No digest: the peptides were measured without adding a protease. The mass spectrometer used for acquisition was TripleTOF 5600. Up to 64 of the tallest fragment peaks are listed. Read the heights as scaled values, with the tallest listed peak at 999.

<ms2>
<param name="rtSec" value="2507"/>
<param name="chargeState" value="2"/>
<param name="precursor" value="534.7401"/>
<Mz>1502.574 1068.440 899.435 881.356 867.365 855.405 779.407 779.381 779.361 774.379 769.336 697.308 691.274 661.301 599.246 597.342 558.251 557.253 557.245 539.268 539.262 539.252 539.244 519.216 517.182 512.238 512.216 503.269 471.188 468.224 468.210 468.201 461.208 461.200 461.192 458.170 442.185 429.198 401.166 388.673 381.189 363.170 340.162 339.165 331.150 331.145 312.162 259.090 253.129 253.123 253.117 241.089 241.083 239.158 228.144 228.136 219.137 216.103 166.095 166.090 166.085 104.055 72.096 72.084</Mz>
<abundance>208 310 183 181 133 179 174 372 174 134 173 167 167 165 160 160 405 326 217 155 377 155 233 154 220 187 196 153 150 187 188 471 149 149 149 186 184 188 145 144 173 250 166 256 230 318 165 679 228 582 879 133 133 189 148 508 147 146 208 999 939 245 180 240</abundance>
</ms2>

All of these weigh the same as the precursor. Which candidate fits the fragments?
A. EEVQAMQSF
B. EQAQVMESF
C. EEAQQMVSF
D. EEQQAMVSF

A, namely EEVQAMQSF. Matched fragment ions of the b and y series: 5 for A, 2 for B, 3 for C and 3 for D.

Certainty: 0.95
Fragment assignments: y_1 at 166.085, y_2 at 253.117, y_4 at 512.216, b_2 at 259.090, b_5 at 557.253, b_2-H2O at 241.083, b_4-H2O at 468.210, b_5-H2O at 539.244